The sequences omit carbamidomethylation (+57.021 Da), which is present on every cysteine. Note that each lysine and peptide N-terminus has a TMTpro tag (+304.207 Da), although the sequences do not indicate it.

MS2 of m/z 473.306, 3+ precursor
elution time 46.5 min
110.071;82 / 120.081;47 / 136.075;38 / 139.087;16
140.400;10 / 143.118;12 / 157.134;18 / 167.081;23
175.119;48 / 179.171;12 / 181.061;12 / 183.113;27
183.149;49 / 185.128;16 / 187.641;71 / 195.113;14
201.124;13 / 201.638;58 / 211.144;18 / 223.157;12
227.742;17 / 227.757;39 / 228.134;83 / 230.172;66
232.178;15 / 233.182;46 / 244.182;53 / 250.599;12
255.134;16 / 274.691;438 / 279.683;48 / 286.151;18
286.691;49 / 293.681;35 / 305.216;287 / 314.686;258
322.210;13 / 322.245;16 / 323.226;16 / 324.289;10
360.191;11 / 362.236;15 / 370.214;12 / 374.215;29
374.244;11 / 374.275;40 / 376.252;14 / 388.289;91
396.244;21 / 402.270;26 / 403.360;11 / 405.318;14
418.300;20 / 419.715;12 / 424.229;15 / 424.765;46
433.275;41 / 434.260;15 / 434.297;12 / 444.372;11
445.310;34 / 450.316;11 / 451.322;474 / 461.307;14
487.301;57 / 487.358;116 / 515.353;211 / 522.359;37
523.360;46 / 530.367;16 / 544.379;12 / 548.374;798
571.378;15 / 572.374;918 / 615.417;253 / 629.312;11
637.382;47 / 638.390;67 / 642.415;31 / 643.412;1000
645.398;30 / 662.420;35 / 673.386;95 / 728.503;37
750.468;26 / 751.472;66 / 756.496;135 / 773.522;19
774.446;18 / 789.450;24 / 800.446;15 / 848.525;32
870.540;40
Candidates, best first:
1. PIGALNPK (very strong)
Modifications: only the fixed ones | Calculated mass: 1416.8950 Da | Bond coverage: 7 of 7 | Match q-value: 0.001
Matched peaks:
643.412 → b4+
572.374 → b3+
548.374 → y2+
451.322 → y1+
274.691 → y2++
305.216 → whole tag
615.417 → a4+
515.353 → b2+
756.496 → b5+
487.358 → a2+
228.134 → internal-LN
870.540 → b6+
374.275 → a1+
728.503 → a5+
662.420 → y3+
645.398 → y3-NH3+
402.270 → b1+
157.134 → internal-AL-CO
530.367 → y2-H2O+
185.128 → internal-AL
544.379 → a3+
434.297 → y1-NH3+

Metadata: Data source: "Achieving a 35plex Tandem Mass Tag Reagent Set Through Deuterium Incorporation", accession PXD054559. The sample derives from Homo sapiens. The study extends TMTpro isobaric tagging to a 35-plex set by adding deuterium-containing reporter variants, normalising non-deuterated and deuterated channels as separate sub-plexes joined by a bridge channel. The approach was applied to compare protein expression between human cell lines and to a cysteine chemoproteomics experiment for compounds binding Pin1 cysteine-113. The sample: material: cells. Cleavage enzyme: trypsin. Precursors were fragmented using HCD.